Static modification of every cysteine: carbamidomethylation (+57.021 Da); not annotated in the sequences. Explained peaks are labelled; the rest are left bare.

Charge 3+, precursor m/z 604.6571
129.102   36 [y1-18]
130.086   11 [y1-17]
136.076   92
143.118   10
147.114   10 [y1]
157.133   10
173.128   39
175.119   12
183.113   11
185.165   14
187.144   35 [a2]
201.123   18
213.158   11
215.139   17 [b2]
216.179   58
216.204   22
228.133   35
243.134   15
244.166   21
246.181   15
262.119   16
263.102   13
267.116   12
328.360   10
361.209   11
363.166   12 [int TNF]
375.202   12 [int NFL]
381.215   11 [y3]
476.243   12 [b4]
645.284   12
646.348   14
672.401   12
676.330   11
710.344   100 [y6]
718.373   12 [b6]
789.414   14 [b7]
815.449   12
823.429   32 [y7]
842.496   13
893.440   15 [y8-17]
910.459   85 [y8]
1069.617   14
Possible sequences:
1) LTNFLEAISLTNNFSK	secure
Modified residues: none
Chemical formula: C82H130N20O26
Theoretical neutral mass: 1810.9465 Da
Matched intensity: 44%
Bonds covered: 9 of 15
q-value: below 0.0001
Species: Streptococcus mutans
Measured neutral mass: 1810.949 Da

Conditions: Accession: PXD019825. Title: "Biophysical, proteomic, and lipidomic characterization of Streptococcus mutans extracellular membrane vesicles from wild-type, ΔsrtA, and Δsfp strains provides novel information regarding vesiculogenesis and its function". The sample was sourced from Streptococcus mutans serotype C. Experimental condition: material: cytoplasmic membrane; medium: Terleckyj defined medium; genotype: srtA deletion. Proteins were subjected to digestion with trypsin. Data were collected on Q Exactive HF.